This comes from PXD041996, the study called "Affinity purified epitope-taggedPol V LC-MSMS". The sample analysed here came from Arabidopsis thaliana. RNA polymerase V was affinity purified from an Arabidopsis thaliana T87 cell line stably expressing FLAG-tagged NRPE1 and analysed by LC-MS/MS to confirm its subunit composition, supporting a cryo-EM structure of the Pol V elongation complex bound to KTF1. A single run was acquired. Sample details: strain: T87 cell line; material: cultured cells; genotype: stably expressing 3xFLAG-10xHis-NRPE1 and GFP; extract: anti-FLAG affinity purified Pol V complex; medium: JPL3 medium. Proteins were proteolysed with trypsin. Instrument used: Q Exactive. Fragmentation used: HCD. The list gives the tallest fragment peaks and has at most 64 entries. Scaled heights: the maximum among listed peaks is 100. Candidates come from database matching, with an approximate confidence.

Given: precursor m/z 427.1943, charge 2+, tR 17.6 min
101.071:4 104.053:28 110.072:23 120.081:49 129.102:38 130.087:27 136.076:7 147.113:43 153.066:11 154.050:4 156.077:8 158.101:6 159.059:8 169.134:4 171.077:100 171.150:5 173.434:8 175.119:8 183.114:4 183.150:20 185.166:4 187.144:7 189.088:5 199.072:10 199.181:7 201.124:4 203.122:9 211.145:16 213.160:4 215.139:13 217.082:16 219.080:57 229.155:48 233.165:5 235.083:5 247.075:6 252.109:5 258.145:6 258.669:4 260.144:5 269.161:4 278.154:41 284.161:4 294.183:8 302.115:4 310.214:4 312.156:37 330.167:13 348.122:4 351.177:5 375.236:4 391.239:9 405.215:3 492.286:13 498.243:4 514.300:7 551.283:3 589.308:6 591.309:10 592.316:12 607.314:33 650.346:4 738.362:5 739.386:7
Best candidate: DMDTLMK
P(correct): 99%
Could also be: nothing close
PTMs: none
Chemical formula: C34H60N8O13S2
Matched intensity: 41%
Cleavages seen: 5 of 6
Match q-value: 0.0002
Order not shown by the fragments: D1-M2
Peak assignments:
| m/z | ion |
|---|---|
| 104.053 | immonium M |
| 129.102 | y1-H2O |
| 130.087 | y1-NH3 |
| 147.113 | y1 |
| 219.080 | a2 |
| 247.075 | b2 |
| 260.144 | y2-H2O |
| 278.154 | y2 |
| 312.156 | internal-DTL-H2O |
| 330.167 | internal-DTL |
| 348.122 | internal-MDT |
| 391.239 | y3 |
| 492.286 | y4 |
| 589.308 | y5-H2O |
| 607.314 | y5 |